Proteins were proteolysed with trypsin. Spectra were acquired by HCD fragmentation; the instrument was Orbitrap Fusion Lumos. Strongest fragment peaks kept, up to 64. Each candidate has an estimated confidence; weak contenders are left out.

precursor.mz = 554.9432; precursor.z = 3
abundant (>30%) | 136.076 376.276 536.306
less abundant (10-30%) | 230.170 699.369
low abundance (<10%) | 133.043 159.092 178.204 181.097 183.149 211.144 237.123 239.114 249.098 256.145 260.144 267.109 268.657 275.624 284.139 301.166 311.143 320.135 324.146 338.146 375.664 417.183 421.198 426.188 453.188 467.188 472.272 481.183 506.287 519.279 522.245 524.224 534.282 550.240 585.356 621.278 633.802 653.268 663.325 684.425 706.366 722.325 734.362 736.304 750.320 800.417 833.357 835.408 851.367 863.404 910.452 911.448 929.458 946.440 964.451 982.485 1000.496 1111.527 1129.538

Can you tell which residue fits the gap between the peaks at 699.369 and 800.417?
Observed difference: 101.048. Matching residue: threonine (T). Residue mass: 101.048.

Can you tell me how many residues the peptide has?
11 residues.

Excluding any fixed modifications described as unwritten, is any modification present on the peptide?
Yes, specifically carbamidomethylation on C10 and a TMT 6/10/11-plex tag on K11.

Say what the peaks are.
376.276 (y1 +K(tmt)), 536.306 (y2 +C(cam)), 268.657 (y2(2+)), 699.369 (y3 +Y), 800.417 (y4 +T), 929.458 (y5 +E), 1000.496 (y6 +A), 1129.538 (y7 +E), 633.802 (y8(2+) +H), 211.144 (b2 +LP), 534.282 (b4 +WH), 663.325 (b5 +E), 734.362 (b6 +A), 863.404 (b7 +E), 964.451 (b8 +T), 519.279 (y2-NH3), 260.144 (y2-NH3(2+)), 911.448 (y5-H2O), 982.485 (y6-H2O), 1111.527 (y7-H2O), 946.440 (b8-H2O), 183.149 (a2), 506.287 (a4), 706.366 (a6), 835.408 (a7), 239.114 (int. HE-CO), 249.098 (int. HE-H2O), 256.145 (int. PW-CO), 267.109 (int. HE), 284.139 (int. PW), 320.135 (int. HEA-H2O), 324.146 (int. WH), 338.146 (int. HEA), 421.198 (int. PWH), 453.188 (int. WHE), 467.188 (int. HEAE), 524.224 (int. WHEA), 550.240 (int. PWHE), 621.278 (int. PWHEA), 750.320 (int. PWHEAE), 133.043 (C(cam) immonium), 136.076 (Y immonium), 159.092 (W immonium), 230.170 (intact tag)

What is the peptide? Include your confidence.
1. LPWHEAETYC(cam)K(tmt) (prob. 99%)

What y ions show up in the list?
y1, y2, y3, y4, y5, y6, y7 and y8.